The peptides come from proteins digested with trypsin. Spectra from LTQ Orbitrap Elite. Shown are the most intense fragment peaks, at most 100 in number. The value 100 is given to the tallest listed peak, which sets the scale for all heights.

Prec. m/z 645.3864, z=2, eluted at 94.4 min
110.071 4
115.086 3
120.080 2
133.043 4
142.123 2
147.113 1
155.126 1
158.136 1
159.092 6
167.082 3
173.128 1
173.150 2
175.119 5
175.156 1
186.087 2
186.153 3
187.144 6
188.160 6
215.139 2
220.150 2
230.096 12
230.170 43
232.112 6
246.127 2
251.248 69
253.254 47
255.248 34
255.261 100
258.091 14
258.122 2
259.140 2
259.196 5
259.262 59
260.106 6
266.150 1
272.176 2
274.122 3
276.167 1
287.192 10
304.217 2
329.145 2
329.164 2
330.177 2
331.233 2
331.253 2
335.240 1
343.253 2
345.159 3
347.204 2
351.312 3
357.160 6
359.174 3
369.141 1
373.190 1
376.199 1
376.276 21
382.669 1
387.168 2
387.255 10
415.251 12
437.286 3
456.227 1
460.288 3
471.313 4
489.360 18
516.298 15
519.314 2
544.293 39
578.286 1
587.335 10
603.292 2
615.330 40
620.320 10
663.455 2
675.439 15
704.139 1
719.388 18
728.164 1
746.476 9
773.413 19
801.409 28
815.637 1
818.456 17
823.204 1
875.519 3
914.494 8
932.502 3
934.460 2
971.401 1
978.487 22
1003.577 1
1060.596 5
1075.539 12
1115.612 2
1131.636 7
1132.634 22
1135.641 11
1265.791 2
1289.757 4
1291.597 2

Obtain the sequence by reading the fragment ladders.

The precursor at m/z 645.3864, charge 2+, has a neutral mass of 1288.758 Da.

We read the y series from the C-terminus, starting from water plus a proton (19.018):
y1 376.276: +357.258 = K(+229.16)
y2 489.360: +113.084 = L/I
y3 675.439: +186.079 = W
y4 746.476: +71.037 = A
y5 875.519: +129.043 = possibly E
y6 1003.577: +128.058 = Q
Step from the last y ion to MH+: 286.19 = G with the terminal +229.16

b series from the N-terminal end, starting value H+ (1.007):
b1 287.192: +286.185 = G with the terminal +229.16
b2 415.251: +128.059 = Q
b3 544.293: +129.042 = possibly E
b4 615.330: +71.037 = A
b5 801.409: +186.079 = W
b6 914.494: +113.085 = L/I
MH+ minus water minus the last b ion: 357.26 = K(+229.16)

Reading, N- to C-terminus: [+229.1629]-GQ<129.042>AWLK[+229.1629] (unresolved stretches are given as masses). Each L may be isoleucine.

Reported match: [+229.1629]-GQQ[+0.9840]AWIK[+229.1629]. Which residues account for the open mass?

129.042 Da is Q[+0.9840], whose residues add up to 129.043.
Peptide mass: 1288.755 Da (calculated).

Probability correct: 99%
Peaks accounted for: imm. W = 159.092; whole tag = 230.170; a1 = 259.196; b1 = 287.192; internal QQ[+0.9840]A = 329.145; y1 = 376.276; internal Q[+0.9840]AW = 387.168; a2 = 387.255; b2 = 415.251; y2 = 489.360; a3 = 516.298; b3 = 544.293; a4 = 587.335; b4 = 615.330; y3 = 675.439; y4 = 746.476; a5 = 773.413; b5 = 801.409; y5 = 875.519; b6 = 914.494; y6 = 1003.577; prec = 1289.757